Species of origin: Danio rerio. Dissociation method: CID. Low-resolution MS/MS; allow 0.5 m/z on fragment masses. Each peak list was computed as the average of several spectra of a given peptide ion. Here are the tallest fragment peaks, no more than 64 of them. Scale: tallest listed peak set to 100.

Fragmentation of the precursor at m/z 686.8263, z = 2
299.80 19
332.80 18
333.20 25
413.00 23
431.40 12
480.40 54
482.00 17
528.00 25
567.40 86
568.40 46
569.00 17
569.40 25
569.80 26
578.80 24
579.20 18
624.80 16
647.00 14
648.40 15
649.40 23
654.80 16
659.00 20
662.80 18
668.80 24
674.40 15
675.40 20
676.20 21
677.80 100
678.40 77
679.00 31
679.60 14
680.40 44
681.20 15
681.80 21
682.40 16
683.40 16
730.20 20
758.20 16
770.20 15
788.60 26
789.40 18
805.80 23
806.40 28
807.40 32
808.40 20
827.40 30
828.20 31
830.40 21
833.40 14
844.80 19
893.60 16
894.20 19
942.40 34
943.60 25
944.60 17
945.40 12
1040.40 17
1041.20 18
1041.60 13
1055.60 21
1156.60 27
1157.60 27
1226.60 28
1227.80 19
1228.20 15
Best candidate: SETLDFLSM(ox)WK, probability 99%
Modified residues: oxidation on M9
Chemical formula: C62H93N13O20S
Theoretical neutral mass: 1371.6381 Da
Bonds covered: 9 of 10
Stretches of unproven order: S1-E2
Peaks accounted for: {"y2": 333.20, "y3": 480.40, "y4": 567.40, "y9^2": 578.80, "b6-H2O": 675.40, "p-H2O^2": 677.80, "y5": 680.40, "b7": 806.40, "y6": 827.40, "b8": 893.60, "y7": 942.40, "y7 isotope": 943.60, "b9": 1040.40, "y8": 1055.60, "y9": 1156.60, "b10": 1226.60}